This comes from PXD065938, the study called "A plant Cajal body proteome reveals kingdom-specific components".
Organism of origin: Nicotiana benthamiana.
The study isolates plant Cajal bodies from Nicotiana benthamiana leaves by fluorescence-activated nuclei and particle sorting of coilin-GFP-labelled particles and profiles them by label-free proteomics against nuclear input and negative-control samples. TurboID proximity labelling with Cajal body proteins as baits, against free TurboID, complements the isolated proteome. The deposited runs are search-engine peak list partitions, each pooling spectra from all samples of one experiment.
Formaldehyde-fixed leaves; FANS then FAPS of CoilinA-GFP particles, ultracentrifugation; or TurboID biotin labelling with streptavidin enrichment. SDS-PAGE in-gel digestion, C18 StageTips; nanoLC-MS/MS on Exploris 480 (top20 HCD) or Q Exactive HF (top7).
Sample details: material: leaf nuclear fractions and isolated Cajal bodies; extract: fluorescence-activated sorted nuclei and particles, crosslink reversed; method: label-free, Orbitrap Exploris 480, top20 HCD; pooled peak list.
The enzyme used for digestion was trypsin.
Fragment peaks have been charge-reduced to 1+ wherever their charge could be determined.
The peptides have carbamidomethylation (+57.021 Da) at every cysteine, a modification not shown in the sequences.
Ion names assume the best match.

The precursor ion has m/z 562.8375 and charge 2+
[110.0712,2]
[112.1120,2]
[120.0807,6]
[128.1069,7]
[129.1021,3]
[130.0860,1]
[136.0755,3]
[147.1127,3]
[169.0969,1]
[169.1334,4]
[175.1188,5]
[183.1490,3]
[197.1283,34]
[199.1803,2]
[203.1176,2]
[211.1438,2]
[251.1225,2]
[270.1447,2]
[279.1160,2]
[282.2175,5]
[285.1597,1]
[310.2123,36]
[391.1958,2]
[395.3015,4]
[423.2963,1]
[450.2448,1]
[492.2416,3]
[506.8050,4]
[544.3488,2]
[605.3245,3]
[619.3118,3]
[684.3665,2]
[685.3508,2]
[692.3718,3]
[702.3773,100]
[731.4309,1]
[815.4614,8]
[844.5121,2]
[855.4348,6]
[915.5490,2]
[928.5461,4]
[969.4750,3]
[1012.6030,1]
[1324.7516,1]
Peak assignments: a1 112.1120; a2 169.1334; y1 175.1188; internal IP-CO 183.1490; b2 197.1283; internal IP 211.1438; a3 282.2175; b3 310.2123; y3 391.1958; a4 395.3015; b4 423.2963; y4 492.2416; y5 605.3245; y6-H2O 684.3665; y6-NH3 685.3508; y6 702.3773; y7 815.4614; y8 928.5461
Candidate: (+26)-LGLIPLTSER
Confidence: fairly high
Mods: an acetaldehyde adduct on the N-terminus | Bonds covered: 7 of 9 | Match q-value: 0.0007 | Neutral mass: 1123.660 Da | Order taken from the database: L1-G2, S8-E9